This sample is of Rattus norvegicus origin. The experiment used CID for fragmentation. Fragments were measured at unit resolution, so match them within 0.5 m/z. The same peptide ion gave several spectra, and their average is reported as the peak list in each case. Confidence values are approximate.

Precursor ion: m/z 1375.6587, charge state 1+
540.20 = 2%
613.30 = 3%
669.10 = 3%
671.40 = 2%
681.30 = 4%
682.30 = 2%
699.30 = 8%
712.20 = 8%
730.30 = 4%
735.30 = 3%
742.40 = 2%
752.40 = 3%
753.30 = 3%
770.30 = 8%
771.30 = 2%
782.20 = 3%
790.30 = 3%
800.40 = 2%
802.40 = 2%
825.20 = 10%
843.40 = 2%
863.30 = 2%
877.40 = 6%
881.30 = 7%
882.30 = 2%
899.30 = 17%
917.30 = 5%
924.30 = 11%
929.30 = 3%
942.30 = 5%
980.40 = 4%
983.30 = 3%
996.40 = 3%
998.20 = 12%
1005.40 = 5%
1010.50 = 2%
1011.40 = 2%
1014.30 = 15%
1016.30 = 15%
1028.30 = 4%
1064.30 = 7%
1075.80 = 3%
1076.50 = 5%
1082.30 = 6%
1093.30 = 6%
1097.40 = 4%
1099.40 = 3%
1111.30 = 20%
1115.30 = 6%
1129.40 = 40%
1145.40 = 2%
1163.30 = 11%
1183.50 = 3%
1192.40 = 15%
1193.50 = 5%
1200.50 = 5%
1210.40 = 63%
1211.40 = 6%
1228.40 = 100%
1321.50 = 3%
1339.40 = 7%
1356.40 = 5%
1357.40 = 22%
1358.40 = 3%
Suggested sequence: IVSAQSLAEDDVE 99%
Theoretical neutral mass: 1374.6515 Da; Explained intensity: 53%; Protein: Mitochondrial import receptor subunit TOM20 homolog (Tomm20, Q62760); Organism: Rattus norvegicus; Residues whose order the peaks leave open: I1-V2, S3-E9
Peak labels:
1163.30: y11
899.30: b9
1014.30: b10
1129.40: b11
1228.40: b12
1111.30: b11-H2O
1210.40: b12-H2O
1357.40: parent-H2O
1211.40: b12-H2O isotope